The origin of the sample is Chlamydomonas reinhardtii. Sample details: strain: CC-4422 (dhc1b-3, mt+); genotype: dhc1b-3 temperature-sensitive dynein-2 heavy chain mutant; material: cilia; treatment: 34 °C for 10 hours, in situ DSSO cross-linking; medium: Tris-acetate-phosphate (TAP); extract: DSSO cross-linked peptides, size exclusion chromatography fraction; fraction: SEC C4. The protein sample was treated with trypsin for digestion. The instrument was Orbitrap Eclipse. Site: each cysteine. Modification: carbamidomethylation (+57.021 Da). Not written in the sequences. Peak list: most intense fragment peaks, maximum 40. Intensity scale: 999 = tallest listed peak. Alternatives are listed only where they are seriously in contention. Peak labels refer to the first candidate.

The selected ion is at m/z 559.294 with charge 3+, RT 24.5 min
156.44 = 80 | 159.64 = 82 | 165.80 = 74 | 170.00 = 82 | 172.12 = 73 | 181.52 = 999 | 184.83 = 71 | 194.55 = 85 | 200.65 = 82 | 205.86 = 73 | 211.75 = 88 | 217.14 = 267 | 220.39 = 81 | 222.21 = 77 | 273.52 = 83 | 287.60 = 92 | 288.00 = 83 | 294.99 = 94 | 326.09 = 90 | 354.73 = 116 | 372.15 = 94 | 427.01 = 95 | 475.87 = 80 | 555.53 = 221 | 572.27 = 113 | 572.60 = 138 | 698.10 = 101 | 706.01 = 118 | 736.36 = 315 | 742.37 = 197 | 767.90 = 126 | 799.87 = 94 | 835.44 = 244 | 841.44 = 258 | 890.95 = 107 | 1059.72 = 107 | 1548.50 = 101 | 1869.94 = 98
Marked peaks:
  736.36 y7+
  742.37 b7+
  835.44 y8+
  841.44 b8+
Call: AAENKVEVVNM[Oxidation]AGTVK
Confidence: tentative, 60%
Runners-up: other (tentative, 40%)